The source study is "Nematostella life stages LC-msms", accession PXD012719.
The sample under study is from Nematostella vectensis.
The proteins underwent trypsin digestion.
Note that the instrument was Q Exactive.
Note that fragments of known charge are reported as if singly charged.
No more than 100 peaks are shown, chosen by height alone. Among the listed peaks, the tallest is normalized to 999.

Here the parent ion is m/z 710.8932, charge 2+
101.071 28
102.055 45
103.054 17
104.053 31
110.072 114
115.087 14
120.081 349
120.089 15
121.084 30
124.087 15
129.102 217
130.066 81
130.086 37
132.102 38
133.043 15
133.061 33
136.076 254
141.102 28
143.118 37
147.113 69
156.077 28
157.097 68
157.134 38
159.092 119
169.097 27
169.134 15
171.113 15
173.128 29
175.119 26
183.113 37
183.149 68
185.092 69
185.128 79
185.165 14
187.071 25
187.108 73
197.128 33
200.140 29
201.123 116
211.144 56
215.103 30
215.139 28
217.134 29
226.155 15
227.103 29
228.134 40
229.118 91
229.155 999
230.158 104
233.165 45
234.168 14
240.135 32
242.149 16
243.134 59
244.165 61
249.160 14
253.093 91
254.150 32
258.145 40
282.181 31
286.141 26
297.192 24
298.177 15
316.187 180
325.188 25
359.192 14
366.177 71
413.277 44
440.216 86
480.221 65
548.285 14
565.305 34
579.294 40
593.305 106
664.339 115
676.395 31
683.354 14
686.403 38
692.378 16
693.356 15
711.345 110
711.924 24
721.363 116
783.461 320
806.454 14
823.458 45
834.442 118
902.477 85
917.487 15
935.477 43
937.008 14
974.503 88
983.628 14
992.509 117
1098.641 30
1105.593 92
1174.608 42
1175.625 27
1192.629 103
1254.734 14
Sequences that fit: {"DHINLAGLTGLSPL": "99%"}
Monoisotopic mass: 1419.7722 Da
Share of listed intensity explained: 41%
Cleavages seen: 11 of 13
Protein match: Purine nucleoside phosphorylase (NEMVEDRAFT_v1g207799, A7S700)
Species: Nematostella vectensis
Observed mass: 1419.772 Da
Termini: one end was not made by the enzyme
Interpreted peaks:
- 132.102: y1
- 229.155: y2
- 316.187: y3
- 253.093: b2
- 366.177: b3
- 480.221: b4
- 593.305: b5
- 664.339: b6
- 721.363: b7
- 834.442: b8
- 992.509: b10
- 1105.593: b11
- 1192.629: b12
- 211.144: y2-18
- 298.177: y3-18
- 917.487: b9-18
- 974.503: b10-18
- 806.454: a8
- 240.135: GLS-18 internal
- 242.149: LAG internal
- 258.145: GLS internal
- 359.192: TGLS internal
- 110.072: Imm-H
- 230.158: y2 13C